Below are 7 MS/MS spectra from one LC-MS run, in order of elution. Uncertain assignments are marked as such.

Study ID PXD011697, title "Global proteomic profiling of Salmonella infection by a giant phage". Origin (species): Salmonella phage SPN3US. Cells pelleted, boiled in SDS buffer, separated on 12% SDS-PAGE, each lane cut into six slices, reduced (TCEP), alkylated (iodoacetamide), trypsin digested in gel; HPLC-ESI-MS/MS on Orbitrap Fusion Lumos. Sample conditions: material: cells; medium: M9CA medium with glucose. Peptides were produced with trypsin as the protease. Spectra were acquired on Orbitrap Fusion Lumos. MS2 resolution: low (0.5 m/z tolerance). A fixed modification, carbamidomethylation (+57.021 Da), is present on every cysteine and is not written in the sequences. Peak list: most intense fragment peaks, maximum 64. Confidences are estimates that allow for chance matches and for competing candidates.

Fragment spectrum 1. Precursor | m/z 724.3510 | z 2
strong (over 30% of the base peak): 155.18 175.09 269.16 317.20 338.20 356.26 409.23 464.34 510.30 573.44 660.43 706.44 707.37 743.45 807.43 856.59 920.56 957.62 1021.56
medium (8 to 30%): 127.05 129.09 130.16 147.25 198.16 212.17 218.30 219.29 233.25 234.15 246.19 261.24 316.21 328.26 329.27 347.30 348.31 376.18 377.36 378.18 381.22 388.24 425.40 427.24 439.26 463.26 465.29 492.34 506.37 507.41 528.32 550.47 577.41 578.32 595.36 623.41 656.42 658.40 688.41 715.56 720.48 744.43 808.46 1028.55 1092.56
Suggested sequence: no peptide assigned

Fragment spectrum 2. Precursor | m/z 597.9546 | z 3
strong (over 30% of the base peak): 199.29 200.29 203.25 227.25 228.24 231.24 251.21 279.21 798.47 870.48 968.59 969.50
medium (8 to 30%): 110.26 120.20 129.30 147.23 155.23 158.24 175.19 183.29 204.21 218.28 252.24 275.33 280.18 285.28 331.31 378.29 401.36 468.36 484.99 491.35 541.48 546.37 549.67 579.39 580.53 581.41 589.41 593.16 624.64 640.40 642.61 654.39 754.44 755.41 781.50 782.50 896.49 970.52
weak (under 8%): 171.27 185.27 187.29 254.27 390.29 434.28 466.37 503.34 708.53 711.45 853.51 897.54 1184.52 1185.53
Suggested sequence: FMVMVSSNN(deam)GQQHIAK
Confidence in the match: 0.85
Lower-ranked matches: FMVMVSSNNGQQ(deam)HIAK, probability 0.05; FMVMVSSNNGQ(deam)QHIAK, probability 0.05
Positional isomers that this scan does not fully resolve.
Mods: deamidation on N9 | Elemental formula: C76H122N22O24S2 | Intensity explained: 31% | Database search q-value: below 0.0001
Ions assigned for the first candidate: 147.23 y1, 218.28 y2, 331.31 y3, 468.36 y4, 781.50 y7, 549.67 y10^2, 1184.52 y11, 593.16 y11^2, 642.61 y12^2, 279.21 b2, 378.29 b3, 200.29 y2-H2O, 579.39 y5-NH3, 491.35 b4-H2O, 251.21 a2, 754.44 a7, 896.49 y8 or b8, 110.26 Imm-H, 120.20 Imm-F

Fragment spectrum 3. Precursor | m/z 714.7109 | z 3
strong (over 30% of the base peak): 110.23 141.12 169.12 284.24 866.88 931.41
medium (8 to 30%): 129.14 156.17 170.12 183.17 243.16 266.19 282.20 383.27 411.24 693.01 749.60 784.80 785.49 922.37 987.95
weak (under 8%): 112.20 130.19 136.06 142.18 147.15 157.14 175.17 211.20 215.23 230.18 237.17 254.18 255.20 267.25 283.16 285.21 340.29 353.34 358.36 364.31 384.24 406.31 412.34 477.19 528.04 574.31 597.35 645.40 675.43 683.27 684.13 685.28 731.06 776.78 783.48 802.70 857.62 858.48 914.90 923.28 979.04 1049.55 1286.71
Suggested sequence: (+26)-AAIEYAITNDRDSVTLVHK
Confidence in the match: 0.85
Lower-ranked matches: none found
Mods: an acetaldehyde adduct on the N-terminus | Intensity explained: 74% | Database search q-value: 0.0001
Ions assigned: 147.15 y1, 284.24 y2, 383.27 y3, 597.35 y5, 783.48 y7, 528.04 y9^2, 693.01 y12^2, 749.60 y13^2, 784.80 y14^2, 866.88 y15^2, 931.41 y16^2, 987.95 y17^2, 169.12 b2, 282.20 b3, 411.24 b4, 574.31 b5, 645.40 b6, 129.14 y1-H2O, 266.19 y2-H2O, 141.12 a2, 254.18 a3, 922.37 y16-H2O^2 or y16-NH3^2, 110.23 Imm-H, 136.06 Imm-Y, 384.24 y3 13C, 412.34 b4 13C

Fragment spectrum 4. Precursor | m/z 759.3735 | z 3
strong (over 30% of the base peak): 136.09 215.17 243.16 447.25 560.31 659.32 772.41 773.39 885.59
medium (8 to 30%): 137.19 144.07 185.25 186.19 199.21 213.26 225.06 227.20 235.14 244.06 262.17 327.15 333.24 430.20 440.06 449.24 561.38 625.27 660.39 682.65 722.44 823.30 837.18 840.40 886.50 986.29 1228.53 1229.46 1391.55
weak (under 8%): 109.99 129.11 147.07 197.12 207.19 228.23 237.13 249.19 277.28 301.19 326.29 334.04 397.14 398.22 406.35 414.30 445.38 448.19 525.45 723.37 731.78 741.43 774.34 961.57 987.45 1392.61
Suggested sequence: (ac)-AEYTPHVDTGDYIIVLNADK
Confidence in the match: 0.80
Lower-ranked matches: none found
Ions assigned: 147.07 y1, 262.17 y2, 333.24 y3, 447.25 y4, 560.31 y5, 659.32 y6, 772.41 y7, 885.59 y8, 837.18 y15^2, 243.16 b2, 406.35 b3, 741.43 b6, 840.40 b7, 1228.53 b11, 1391.55 b12, 129.11 y1-H2O, 430.20 y4-NH3, 225.06 b2-H2O, 215.17 a2, 109.99 Imm-H, 136.09 Imm-Y, 448.19 y4 13C, 561.38 y5 13C, 660.39 y6 13C, 773.39 y7 13C, 886.50 y8 13C, 1229.46 b11 13C, 1392.61 b12 13C

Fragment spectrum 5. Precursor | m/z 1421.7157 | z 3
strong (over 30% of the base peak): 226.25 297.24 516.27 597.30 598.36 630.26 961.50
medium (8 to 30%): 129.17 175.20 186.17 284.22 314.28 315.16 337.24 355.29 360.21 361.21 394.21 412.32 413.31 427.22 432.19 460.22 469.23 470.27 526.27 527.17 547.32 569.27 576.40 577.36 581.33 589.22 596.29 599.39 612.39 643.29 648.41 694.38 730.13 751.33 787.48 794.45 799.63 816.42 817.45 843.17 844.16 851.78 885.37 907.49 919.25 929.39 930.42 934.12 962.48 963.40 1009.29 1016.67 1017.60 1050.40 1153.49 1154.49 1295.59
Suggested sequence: KPWGGAPGPLPDTLANLTPQAYNSIQYDAAHSLWNGVANR as its M+2 isotope
Confidence in the match: 0.95
Lower-ranked matches: none found
Mods: none | Elemental formula: C192H286N54O57 | Intensity explained: 51% | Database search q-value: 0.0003
Ions assigned: 175.20 y1, 360.21 y3, 516.27 y5, 630.26 y6, 816.42 y7, 929.39 y8, 1153.49 y10, 577.36 y10^2, 1295.59 y12, 648.41 y12^2, 226.25 b2, 412.32 b3, 469.23 b4, 526.27 b5, 597.30 b6, 694.38 b7, 751.33 b8, 961.50 b10, 730.13 b15^2, 394.21 b3-H2O, 569.27 a6, 598.36 b6 13C, 930.42 y8 13C, 962.48 b10 13C, 1154.49 y10 13C

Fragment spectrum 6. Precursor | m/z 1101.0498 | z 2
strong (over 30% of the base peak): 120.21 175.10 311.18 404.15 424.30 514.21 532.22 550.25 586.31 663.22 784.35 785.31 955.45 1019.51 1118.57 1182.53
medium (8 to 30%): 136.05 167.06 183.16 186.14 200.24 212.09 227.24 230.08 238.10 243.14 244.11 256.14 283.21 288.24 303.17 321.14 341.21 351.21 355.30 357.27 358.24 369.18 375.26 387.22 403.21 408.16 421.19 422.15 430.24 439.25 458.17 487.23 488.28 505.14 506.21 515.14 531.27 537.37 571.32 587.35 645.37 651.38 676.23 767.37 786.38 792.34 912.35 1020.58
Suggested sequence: (ac)-YDTQIENIYPVFAVAM(ox)LR
Confidence in the match: 0.90
Lower-ranked matches: none found
Mods: acetylation on the N-terminus and oxidation on M16 | Elemental formula: C101H153N23O30S | Intensity explained: 32% | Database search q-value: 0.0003 | Organism: Salmonella phage
Ions assigned: 175.10 y1, 288.24 y2, 506.21 y4, 676.23 y6, 321.14 b2, 422.15 b3, 550.25 b4, 663.22 b5, 792.34 b6, 488.28 y4-H2O, 303.17 b2-H2O, 404.15 b3-H2O, 532.22 b4-H2O, 645.37 b5-H2O, 1019.51 b8 or y9, 1182.53 y10 or b9, 120.21 Imm-F, 136.05 Imm-Y

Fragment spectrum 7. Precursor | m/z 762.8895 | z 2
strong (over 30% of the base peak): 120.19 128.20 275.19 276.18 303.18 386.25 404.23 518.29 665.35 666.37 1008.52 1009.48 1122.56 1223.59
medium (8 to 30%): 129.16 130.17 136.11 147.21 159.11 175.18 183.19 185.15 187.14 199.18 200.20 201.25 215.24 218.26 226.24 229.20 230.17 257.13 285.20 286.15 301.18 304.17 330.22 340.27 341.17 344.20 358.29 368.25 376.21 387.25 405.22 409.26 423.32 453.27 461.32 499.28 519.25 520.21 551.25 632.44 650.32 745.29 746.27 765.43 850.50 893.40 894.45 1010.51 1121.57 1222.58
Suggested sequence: (ac)-LFTIDEVFGGWAK
Confidence in the match: 0.80
Lower-ranked matches: none found
Ions assigned: 147.21 y1, 218.26 y2, 461.32 y4, 518.29 y5, 665.35 y6, 893.40 y8, 1008.52 y9, 1222.58 y11, 303.18 b2, 632.44 b5, 285.20 b2-H2O, 499.28 b4-H2O, 128.20 a1, 275.19 a2, 376.21 a3, 386.25 b3-H2O or y3-H2O, 404.23 y3 or b3, 1121.57 y10 or b10, 120.19 Imm-F, 159.11 Imm-W